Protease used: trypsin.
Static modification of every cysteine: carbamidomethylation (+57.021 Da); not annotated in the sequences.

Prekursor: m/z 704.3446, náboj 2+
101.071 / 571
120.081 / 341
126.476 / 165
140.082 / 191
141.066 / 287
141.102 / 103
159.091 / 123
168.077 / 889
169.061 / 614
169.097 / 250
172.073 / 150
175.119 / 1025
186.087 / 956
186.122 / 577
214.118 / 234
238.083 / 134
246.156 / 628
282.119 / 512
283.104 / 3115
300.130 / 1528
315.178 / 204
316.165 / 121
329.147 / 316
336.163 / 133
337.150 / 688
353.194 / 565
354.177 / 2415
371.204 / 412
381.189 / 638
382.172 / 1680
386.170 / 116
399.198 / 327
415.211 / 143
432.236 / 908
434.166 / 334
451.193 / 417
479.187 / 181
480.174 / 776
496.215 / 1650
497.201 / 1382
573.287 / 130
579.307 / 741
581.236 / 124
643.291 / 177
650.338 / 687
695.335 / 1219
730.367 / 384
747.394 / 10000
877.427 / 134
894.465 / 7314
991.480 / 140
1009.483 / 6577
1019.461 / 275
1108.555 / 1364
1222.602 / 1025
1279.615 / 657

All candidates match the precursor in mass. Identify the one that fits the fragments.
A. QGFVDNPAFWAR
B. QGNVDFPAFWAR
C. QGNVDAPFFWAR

Option B.

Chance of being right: 0.99
Annotated peaks: 101.071 (a1); 120.081 (F immonium); 141.102 (int(PA-CO)); 159.091 (W immonium); 168.077 (b2-H2O); 169.061 (b2-NH3); 169.097 (int(PA)); 172.073 (int(GN)); 175.119 (y1); 186.087 (b2); 186.122 (int(NV-CO)); 214.118 (int(NV)); 246.156 (y2); 282.119 (b3-H2O); 283.104 (b3-NH3); 300.130 (b3); 316.165 (int(FPA)); 329.147 (int(NVD)); 371.204 (a4); 381.189 (b4-H2O); 382.172 (b4-NH3); 386.170 (int(GNVD)); 399.198 (b4); 415.211 (y3-NH3); 432.236 (y3); 496.215 (b5-H2O); 497.201 (b5-NH3); 579.307 (y4); 650.338 (y5); 695.335 (precursor-H2O(2+)); 730.367 (y6-NH3); 747.394 (y6); 877.427 (y7-NH3); 894.465 (y7); 991.480 (y8-H2O); 1009.483 (y8); 1108.555 (y9); 1222.602 (y10); 1279.615 (y11)